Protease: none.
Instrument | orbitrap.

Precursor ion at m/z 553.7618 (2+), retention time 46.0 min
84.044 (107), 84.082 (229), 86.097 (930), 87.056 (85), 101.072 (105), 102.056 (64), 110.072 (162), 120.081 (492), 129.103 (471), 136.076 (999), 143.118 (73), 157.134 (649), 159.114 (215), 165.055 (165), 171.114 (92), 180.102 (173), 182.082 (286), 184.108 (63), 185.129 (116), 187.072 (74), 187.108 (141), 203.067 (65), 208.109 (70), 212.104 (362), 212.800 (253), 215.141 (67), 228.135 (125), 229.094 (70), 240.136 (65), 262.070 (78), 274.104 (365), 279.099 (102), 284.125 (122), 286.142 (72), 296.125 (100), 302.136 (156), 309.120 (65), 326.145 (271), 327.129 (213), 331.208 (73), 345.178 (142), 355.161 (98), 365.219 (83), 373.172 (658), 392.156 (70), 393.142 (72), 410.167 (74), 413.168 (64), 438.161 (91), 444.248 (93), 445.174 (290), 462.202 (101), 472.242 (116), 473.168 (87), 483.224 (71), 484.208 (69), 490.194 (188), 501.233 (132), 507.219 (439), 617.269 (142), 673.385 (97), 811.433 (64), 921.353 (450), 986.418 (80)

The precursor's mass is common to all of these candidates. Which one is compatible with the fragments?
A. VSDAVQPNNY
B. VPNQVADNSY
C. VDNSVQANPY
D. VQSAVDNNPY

Best fit: A
Matched b and y ions: 8 for A, 1 for B, 1 for C and 3 for D.

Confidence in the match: secure
Matched peaks: 136.076 (Y immonium); 373.172 (b_4); 507.219 (y_4); 274.104 (internal-SDA); 182.082 (y_1); 326.145 (internal-PNN); 159.114 (a_2); 490.194 (y_4-NH3); 302.136 (b_3); 345.178 (a_4); 187.108 (b_2); 284.125 (b_3-H2O); 472.242 (b_5); 84.044 (Q-NH3 immonium); 101.072 (Q immonium); 279.099 (y_2-NH3); 296.125 (y_2); 355.161 (b_4-H2O); 444.248 (a_5); 87.056 (N immonium); 410.167 (y_3); 393.142 (y_3-NH3); 286.142 (internal-DAV); 392.156 (y_3-H2O)